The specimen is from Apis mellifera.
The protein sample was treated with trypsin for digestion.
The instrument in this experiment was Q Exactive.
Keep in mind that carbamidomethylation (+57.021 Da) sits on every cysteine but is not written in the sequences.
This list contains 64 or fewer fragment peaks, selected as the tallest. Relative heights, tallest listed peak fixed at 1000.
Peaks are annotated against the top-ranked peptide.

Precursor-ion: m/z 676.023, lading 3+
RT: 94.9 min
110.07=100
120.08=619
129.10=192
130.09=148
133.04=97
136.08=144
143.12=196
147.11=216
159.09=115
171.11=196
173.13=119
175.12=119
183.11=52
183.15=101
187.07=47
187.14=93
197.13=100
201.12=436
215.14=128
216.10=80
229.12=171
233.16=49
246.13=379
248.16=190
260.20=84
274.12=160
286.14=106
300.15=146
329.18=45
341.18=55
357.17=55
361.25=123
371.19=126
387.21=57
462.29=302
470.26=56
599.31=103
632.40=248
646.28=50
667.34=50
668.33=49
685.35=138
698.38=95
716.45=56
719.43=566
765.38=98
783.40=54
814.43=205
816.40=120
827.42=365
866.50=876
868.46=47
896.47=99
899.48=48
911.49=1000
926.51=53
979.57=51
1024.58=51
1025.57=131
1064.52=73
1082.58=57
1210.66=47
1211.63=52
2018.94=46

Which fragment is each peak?
120.08,Imm-F
129.10,y1-H2O
130.09,y1-NH3
143.12,a2
147.11,y1
171.11,b2
173.13,internal SI-CO
183.11,internal SI-H2O
187.07,internal AD
187.14,internal LT-CO
197.13,internal LT-H2O
201.12,internal SI
215.14,internal LT
216.10,internal TN
248.16,y2
286.14,b3
300.15,internal DAL
329.18,a4
357.17,b4
361.25,y3
371.19,internal ADAL
462.29,y4
470.26,b5
632.40,y6
667.34,b7-H2O
668.33,b7-NH3
685.35,b7
719.43,y7
816.40,b8
866.50,y8
1210.66,y12

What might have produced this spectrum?
VADALTNMGSSIFSGITLTK
Match probability: 99%
Lower-ranked matches: -

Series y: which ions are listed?
y1, y2, y3, y4, y6, y7, y8 and y12.

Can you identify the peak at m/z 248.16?
Peak at m/z 248.16, assigned y2: the last 2 residues (TK), charge 1+.

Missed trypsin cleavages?
None.